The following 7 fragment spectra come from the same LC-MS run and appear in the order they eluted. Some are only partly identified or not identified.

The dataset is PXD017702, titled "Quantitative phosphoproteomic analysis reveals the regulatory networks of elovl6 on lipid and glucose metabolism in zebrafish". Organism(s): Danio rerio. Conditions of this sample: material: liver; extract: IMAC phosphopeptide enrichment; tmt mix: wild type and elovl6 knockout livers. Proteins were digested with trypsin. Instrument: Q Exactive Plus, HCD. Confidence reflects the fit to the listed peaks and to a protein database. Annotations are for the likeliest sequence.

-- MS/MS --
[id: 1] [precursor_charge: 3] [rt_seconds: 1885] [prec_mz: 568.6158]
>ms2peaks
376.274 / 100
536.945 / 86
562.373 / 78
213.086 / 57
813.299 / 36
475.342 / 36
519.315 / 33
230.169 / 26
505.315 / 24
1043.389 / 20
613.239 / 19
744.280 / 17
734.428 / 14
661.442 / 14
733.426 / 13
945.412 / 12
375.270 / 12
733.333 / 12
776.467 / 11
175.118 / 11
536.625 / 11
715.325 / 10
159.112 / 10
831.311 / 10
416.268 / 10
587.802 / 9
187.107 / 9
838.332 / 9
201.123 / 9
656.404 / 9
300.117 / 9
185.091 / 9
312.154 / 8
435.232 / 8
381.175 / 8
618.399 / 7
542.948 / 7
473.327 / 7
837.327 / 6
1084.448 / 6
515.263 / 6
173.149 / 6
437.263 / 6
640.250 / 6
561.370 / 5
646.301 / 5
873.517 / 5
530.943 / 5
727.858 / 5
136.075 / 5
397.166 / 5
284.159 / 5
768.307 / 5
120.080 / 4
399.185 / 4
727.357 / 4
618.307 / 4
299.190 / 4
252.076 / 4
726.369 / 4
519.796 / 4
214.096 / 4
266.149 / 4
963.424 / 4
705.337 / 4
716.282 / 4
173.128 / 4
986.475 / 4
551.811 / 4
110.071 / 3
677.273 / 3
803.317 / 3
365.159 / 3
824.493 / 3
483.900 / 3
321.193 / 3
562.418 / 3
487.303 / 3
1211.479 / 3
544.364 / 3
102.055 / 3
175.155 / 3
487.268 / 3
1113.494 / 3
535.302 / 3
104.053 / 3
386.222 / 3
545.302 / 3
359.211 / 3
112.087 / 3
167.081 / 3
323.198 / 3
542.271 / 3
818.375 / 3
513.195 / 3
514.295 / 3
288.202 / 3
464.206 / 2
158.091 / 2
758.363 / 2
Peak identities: 102.055 (imm. E), 104.053 (imm. M), 230.169 (whole tag), 300.117 (internal SPD), 312.154 (internal PDV), 376.274 (y1), 386.222 (b2-H3PO4), 397.166 (b1), 399.185 (internal SPDV), 437.263 (y6++), 475.342 (y2), 515.263 (b3-H3PO4), 544.364 (y3-H2O), 562.373 (y3), 613.239 (b3), 646.301 (b4-H3PO4), 661.442 (y4), 716.282 (a4), 733.333 (b5-H3PO4), 744.280 (b4), 776.467 (y5), 803.317 (a5), 813.299 (b5-H2O), 831.311 (b5), 873.517 (y6), 945.412 (b7-H3PO4), 1043.389 (b7), 1211.479 (b9-H2O)
Call: [TMT6plex]-S[Phospho]SEMSPDVSVK[TMT6plex] (prob. 95%); or [TMT6plex]-SS[Phospho]EMSPDVSVK[TMT6plex] (prob. 5%)
Same sequence; the site is what is uncertain.
Molecular formula: C63[13C]8H121N14[15N]2O27PS | Backbone bonds with an ion: 9 of 10 | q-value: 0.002 | Observed mass: 1702.826 Da

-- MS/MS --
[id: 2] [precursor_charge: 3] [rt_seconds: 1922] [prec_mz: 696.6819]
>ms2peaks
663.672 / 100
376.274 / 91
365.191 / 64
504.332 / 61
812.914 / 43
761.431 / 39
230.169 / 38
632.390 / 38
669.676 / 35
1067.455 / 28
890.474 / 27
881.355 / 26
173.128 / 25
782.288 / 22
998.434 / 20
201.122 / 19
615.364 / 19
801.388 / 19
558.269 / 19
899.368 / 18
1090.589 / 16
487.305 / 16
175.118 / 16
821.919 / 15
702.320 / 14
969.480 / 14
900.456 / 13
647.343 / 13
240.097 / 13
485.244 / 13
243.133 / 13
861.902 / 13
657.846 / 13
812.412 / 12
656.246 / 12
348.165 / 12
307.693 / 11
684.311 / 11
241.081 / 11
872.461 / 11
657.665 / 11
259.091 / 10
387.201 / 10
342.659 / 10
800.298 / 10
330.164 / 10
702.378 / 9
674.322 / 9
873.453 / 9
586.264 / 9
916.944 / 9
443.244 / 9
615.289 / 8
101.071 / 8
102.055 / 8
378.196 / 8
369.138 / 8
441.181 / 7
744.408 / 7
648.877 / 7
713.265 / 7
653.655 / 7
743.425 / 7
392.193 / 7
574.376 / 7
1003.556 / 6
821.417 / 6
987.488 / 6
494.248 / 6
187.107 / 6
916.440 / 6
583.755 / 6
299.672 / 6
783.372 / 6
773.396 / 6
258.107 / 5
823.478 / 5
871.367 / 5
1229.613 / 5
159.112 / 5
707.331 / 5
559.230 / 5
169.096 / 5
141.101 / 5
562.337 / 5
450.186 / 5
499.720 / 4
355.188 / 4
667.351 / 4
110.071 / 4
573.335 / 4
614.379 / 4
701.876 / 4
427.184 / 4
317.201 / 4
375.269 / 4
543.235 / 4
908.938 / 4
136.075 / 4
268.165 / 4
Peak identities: 101.071 (imm. Q), 102.055 (imm. E), 159.112 (internal VS-CO), 169.096 (internal VS-H2O), 173.128 (internal SL-CO), 187.107 (internal VS), 201.122 (internal SL), 230.169 (whole tag), 240.097 (internal EQ-H2O), 241.081 (internal EE-H2O), 243.133 (internal LE), 258.107 (internal EQ), 259.091 (internal EE), 317.201 (b1), 330.164 (internal SLE), 376.274 (y1), 443.244 (b3-H2O), 487.305 (y2-NH3), 504.332 (y2), 558.269 (b4-H2O), 614.379 (y3-H2O), 615.289 (b5-H2O), 615.364 (y3-NH3), 632.390 (y3), 702.320 (b6-H3PO4), 743.425 (y4-H2O), 744.408 (y4-NH3), 761.431 (y4), 782.288 (b6-H2O), 800.298 (b6), 801.388 (b7-H3PO4), 871.367 (a7), 872.461 (y5-H2O), 873.453 (y5-NH3), 881.355 (b7-H2O), 890.474 (y5), 899.368 (b7), 900.456 (b8-H3PO4), 987.488 (b9-H3PO4), 998.434 (b8), 1003.556 (y6), 1067.455 (b9-H2O), 1090.589 (y7), 1229.613 (b11-H3PO4)
Call: [TMT6plex]-SGSN[Deamidated]GS[Phospho]VVSLEEQQK[TMT6plex] (prob. 90%)
Molecular formula: C78[13C]8H145N20[15N]2O35P | Backbone bonds with an ion: 10 of 14 | Observed mass: 2087.024 Da

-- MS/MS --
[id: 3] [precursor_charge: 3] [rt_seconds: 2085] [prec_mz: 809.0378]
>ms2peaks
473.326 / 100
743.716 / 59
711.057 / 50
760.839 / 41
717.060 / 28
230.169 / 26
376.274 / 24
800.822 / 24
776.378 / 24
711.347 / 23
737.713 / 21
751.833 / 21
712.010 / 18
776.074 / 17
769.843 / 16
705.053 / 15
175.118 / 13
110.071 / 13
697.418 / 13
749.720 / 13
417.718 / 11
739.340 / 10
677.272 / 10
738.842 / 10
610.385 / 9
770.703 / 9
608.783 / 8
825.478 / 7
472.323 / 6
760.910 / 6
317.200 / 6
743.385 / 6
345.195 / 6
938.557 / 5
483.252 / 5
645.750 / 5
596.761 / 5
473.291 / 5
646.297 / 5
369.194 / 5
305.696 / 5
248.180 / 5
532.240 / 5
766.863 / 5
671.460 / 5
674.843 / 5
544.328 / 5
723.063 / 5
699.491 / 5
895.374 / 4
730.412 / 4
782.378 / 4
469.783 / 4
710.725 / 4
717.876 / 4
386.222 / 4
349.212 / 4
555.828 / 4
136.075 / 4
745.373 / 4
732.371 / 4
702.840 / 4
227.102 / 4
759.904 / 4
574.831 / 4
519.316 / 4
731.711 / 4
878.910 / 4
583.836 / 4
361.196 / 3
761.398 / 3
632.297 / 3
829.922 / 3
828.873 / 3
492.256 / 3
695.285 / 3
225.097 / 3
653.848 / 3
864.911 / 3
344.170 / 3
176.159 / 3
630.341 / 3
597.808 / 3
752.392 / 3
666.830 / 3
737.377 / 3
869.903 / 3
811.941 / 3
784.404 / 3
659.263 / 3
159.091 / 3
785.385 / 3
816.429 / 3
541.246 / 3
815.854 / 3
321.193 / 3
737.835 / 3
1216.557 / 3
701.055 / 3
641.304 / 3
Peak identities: 110.071 (imm. H), 230.169 (whole tag), 305.696 (y3++), 317.200 (b1), 349.212 (y4++), 376.274 (y1), 386.222 (b2-H3PO4), 469.783 (y6++), 473.326 (y2), 519.316 (y7++), 574.831 (y8-H2O++), 583.836 (y8++), 610.385 (y3), 645.750 (b9-H3PO4++), 695.285 (b10-H3PO4++), 697.418 (y4), 760.910 (y12-H3PO4++), 776.378 (precursor-H3PO4+++), 815.854 (b12-H3PO4++), 825.478 (y5), 938.557 (y6)
Call: [TMT6plex]-SS[Phospho]S[Phospho]RGS[Phospho]LDEVLQSHPK[TMT6plex] (prob. 90%)
Molecular formula: C87[13C]8H162N25[15N]2O40P3 | Backbone bonds with an ion: 9 of 15 | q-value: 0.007 | Observed mass: 2424.092 Da

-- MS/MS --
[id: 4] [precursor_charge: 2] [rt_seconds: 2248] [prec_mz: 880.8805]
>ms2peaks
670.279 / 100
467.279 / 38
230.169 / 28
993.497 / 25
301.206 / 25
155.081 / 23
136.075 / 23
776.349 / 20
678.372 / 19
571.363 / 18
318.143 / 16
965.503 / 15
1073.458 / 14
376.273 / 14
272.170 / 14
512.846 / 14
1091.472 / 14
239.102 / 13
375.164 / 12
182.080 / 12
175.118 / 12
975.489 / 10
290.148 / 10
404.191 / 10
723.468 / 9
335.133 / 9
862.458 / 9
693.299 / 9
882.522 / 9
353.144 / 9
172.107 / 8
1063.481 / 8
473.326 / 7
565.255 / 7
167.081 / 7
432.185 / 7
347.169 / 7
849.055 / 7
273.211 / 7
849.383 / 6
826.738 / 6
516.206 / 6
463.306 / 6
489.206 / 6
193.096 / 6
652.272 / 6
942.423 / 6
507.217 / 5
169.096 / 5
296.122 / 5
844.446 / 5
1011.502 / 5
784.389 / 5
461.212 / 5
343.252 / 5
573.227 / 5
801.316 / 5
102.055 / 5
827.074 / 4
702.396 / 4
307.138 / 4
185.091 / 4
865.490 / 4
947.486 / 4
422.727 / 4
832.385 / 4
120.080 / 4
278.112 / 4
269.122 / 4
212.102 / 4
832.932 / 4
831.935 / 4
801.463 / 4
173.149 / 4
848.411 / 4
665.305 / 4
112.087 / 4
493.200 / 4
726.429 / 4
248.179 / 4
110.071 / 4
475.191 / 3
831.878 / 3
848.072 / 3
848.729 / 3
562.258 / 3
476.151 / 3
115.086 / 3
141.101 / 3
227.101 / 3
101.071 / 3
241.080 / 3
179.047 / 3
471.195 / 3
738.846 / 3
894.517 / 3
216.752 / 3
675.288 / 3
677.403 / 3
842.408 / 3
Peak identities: 136.075 (imm. Y), 155.081 (internal PG), 167.081 (internal PS-H2O), 182.080 (y1), 185.091 (internal PS), 212.102 (internal PN), 230.169 (whole tag), 239.102 (y2), 273.211 (a1), 278.112 (y3-H2O), 296.122 (y3), 301.206 (b1), 318.143 (internal PGY), 335.133 (y4-H2O), 353.144 (y4), 375.164 (internal PGYG), 432.185 (internal PGYGG), 467.279 (b3-H3PO4), 476.151 (internal PS[Phospho]PN), 489.206 (internal PGYGGG), 516.206 (y5), 565.255 (b3), 573.227 (y6), 670.279 (y7), 678.372 (b5-H3PO4), 776.349 (b5), 801.316 (y8), 862.458 (b7-H3PO4), 942.423 (b7-H2O), 993.497 (b8-H3PO4), 1063.481 (a8), 1073.458 (b8-H2O), 1091.472 (b8)
Call: [TMT6plex]-APS[Phospho]PNPSMPGYGGGY (prob. 99%)
Molecular formula: C72[13C]4H111N17[15N]O26PS | Backbone bonds with an ion: 11 of 14 | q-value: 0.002 | Observed mass: 1759.746 Da

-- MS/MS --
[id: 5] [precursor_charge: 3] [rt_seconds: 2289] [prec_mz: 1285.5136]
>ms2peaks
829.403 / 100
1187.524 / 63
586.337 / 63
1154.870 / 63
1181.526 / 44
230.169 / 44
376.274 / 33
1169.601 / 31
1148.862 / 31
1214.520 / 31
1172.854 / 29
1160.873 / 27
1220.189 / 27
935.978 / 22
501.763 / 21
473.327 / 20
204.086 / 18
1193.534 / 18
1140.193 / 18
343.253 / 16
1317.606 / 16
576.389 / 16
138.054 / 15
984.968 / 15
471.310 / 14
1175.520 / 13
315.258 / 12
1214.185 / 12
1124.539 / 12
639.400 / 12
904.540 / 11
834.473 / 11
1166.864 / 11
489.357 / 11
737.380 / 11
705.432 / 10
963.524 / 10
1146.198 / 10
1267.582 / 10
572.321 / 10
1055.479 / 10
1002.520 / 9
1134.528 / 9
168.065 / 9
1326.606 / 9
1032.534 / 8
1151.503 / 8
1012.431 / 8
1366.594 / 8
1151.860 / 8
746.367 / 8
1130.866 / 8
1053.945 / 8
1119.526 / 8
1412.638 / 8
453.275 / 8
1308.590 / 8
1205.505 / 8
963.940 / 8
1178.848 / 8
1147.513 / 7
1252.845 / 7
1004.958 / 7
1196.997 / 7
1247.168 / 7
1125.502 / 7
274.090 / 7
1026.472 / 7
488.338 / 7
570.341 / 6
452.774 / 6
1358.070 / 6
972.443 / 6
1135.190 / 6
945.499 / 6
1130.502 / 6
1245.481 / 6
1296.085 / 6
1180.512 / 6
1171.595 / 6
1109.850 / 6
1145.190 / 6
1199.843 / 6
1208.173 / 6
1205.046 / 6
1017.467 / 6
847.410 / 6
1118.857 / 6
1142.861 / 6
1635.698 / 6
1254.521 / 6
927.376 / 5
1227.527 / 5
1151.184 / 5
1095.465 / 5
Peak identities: 230.169 (whole tag), 315.258 (a1), 343.253 (b1), 376.274 (y1), 471.310 (b2), 489.357 (y2), 576.389 (y3), 586.337 (b3), 705.432 (y4), 746.367 (b4), 829.403 (b5-H3PO4), 834.473 (y5), 927.376 (b5), 945.499 (y6-H2O), 963.524 (y6), 1012.431 (b14++), 1032.534 (y7-H3PO4), 1053.945 (b15-H3PO4++), 1169.601 (y8-H3PO4), 1245.481 (b18-H3PO4++), 1252.845 (precursor-H3PO4+++), 1267.582 (y8), 1412.638 (b10-H3PO4)
Call: [TMT6plex]-IQDC[Carbamidomethyl]T[Phospho]PELEDQNRDT[Phospho]TS[Phospho]DHS[Phospho]EEESLK[TMT6plex] (prob. 55%); or [TMT6plex]-IQDC[Carbamidomethyl]T[Phospho]PELEDQNRDT[Phospho]T[Phospho]SDHS[Phospho]EEESLK[TMT6plex] (prob. 25%); or [TMT6plex]-IQDC[Carbamidomethyl]T[Phospho]PELEDQNRDTT[Phospho]S[Phospho]DHS[Phospho]EEESLK[TMT6plex] (prob. 15%)
Same sequence; the site is what is uncertain.
Observed mass: 3853.519 Da

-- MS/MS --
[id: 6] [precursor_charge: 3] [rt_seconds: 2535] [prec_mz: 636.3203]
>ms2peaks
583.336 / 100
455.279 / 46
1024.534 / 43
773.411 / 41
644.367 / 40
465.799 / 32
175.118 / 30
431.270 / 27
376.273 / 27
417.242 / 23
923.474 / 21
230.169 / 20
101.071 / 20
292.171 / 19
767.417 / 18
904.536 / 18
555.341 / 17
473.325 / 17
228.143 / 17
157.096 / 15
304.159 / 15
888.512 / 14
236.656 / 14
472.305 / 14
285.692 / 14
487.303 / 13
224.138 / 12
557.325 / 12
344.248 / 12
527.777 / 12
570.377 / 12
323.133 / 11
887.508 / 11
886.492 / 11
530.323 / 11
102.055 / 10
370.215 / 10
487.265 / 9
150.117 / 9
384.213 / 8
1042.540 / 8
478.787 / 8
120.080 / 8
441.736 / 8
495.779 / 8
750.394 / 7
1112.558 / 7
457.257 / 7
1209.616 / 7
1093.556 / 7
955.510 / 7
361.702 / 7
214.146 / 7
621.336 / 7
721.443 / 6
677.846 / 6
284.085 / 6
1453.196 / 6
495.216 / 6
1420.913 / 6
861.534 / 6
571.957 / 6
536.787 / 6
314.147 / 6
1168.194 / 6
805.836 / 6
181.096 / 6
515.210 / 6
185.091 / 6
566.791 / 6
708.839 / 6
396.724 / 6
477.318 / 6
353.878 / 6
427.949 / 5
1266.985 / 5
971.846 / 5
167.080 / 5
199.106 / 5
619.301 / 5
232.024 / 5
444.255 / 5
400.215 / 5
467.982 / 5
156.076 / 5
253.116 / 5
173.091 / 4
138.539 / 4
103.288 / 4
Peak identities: 101.071 (imm. Q), 102.055 (imm. E), 175.118 (y1), 230.169 (whole tag), 304.159 (y2), 400.215 (y3-NH3), 417.242 (y3), 455.279 (b2), 530.323 (y4), 555.341 (a3), 583.336 (b3), 644.367 (y5), 677.846 (y12-H3PO4++), 750.394 (b5-NH3), 767.417 (b5), 773.411 (y6), 886.492 (y7), 923.474 (b7-H3PO4), 955.510 (y8-H3PO4), 1042.540 (y9-H3PO4)
Call: [TMT6plex]-PQQPSSS[Phospho]LENLLER (prob. 70%); or [TMT6plex]-PQQPSS[Phospho]SLENLLER (prob. 25%)
Same sequence; the site is what is uncertain.
Observed mass: 1905.939 Da

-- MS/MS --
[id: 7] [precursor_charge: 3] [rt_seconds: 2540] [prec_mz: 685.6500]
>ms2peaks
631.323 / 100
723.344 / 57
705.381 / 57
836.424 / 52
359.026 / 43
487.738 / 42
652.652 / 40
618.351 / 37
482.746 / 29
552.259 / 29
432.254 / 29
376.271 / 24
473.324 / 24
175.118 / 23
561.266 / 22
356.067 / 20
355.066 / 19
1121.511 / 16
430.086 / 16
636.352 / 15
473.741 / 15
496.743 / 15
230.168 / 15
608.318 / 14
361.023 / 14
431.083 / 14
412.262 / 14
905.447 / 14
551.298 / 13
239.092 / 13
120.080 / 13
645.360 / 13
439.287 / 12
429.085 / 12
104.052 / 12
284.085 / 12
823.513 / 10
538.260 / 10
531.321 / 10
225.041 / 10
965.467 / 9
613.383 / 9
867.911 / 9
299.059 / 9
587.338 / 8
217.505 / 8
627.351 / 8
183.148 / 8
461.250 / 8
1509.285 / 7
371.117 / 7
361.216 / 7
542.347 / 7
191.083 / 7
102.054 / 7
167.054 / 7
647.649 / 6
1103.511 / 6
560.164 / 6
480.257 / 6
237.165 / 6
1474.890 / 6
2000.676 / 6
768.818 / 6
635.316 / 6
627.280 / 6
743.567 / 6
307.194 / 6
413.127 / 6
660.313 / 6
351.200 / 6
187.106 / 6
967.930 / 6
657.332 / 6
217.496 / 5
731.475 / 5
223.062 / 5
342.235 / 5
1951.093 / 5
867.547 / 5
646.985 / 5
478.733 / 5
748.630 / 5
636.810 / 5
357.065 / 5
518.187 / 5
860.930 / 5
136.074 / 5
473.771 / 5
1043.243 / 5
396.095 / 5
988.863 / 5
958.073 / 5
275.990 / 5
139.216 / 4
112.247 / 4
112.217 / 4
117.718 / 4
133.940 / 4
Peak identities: 102.054 (imm. E), 104.052 (imm. M), 136.074 (imm. Y), 175.118 (y1), 230.168 (whole tag), 361.216 (y3), 432.254 (y4), 480.257 (b2), 531.321 (y5), 551.298 (b3), 561.266 (y11-H3PO4++), 608.318 (b4), 618.351 (y6), 705.381 (y7), 723.344 (b5), 836.424 (b6), 905.447 (b7-H3PO4), 965.467 (y9), 1121.511 (b9-H3PO4)
Call: [TMT6plex]-SYAGDLS[Phospho]SEMSSVASVR (prob. 60%); or [TMT6plex]-SYAGDLSS[Phospho]EMSSVASVR (prob. 40%)
Same sequence; the site is what is uncertain.
Observed mass: 2053.928 Da